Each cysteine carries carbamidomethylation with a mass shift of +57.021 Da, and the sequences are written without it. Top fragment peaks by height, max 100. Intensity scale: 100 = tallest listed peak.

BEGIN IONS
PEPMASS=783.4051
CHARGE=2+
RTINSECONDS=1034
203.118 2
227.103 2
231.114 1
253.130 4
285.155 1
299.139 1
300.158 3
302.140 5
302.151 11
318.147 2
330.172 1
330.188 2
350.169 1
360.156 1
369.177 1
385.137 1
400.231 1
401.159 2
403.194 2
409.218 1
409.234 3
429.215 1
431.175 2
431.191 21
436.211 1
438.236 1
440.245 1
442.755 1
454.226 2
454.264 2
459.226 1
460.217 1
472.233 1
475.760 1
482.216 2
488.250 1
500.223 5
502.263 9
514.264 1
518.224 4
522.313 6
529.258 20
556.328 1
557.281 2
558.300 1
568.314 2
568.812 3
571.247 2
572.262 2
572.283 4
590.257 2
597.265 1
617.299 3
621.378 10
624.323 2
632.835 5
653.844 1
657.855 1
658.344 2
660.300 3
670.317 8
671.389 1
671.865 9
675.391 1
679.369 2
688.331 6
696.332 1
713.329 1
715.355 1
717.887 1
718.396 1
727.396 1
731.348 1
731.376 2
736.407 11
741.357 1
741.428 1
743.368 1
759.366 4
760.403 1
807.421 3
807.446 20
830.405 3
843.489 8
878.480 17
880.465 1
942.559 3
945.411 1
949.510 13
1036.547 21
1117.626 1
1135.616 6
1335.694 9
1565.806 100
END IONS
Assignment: MVAEVSAAADVLRPH
Estimated probability: 99%
Elemental formula: C67H112N20O21S | Precursor mass error: -4.8 ppm | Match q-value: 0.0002 | Taxon: Akkermansia muciniphila | Precursor neutral mass: 1564.796 Da | Peptide ends: one end was not made by the enzyme
Peaks accounted for:
mz,ion
203.118,a2
231.114,b2
253.130,y2
302.151,b3
409.234,y3
431.191,b4
522.313,y4
568.314,y11^2
568.812,y11^2 iso1
617.299,b6
621.378,y5
624.323,y12-NH3^2
632.835,y12^2
670.317,b7-H2O
688.331,b7
717.887,y14^2
718.396,y6-H2O
731.376,a8
736.407,y6
741.357,b8-H2O
759.366,b8
807.446,y7
830.405,b9
878.480,y8
949.510,y9
1036.547,y10
1117.626,y11-H2O
1135.616,y11
1335.694,y13
1565.806,precursor

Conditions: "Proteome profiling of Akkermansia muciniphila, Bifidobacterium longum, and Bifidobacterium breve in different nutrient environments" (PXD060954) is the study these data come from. Species of origin: Akkermansia muciniphila ATCC BAA-835. Sample details: strain: ATCC BAA-835; treatment: monoculture; medium: BHI base medium; material: cell pellet; time: 24 h. The sample was digested using trypsin. The spectra were recorded on timsTOF Pro.